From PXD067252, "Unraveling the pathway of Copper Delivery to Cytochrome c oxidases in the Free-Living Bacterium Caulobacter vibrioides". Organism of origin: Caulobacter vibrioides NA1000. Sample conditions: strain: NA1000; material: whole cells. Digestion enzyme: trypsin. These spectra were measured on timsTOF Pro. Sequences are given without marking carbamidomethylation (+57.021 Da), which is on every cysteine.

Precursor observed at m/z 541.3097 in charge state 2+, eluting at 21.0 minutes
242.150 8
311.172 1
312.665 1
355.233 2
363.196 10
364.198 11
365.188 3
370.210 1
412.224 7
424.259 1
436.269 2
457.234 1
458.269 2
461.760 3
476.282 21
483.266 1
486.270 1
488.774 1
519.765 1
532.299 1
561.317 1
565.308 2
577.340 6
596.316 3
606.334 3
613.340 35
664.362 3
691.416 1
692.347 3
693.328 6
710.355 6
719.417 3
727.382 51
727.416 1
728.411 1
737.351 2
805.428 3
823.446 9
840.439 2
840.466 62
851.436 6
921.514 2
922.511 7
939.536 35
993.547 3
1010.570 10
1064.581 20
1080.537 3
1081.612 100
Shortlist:
1. AAVLNHLSTR [0.99]
PTMs: none | Calculated monoisotopic mass: 1080.6040 Da | Mass error: +0.8 ppm | Cleavages seen: 7 of 9 | Protein: HTH tetR-type domain-containing protein (CCNA_00529, A0A0H3C4W5) | Position in protein: 49-58 | Species: Caulobacter vibrioides | Neutral mass: 1080.605 Da
Ion assignments: 242.150 is b3, 355.233 is b4, 363.196 is y3, 364.198 is y6^2+, 412.224 is y7-NH3^2+, 458.269 is y4-H2O, 461.760 is y8-NH3^2+, 476.282 is y4, 532.299 is prec-H2O^2+, 596.316 is y5-NH3, 606.334 is b6, 613.340 is y5, 710.355 is y6-NH3, 719.417 is b7, 727.382 is y6, 823.446 is y7-NH3, 840.466 is y7, 922.511 is y8-NH3, 939.536 is y8, 993.547 is y9-NH3, 1010.570 is y9, 1081.612 is prec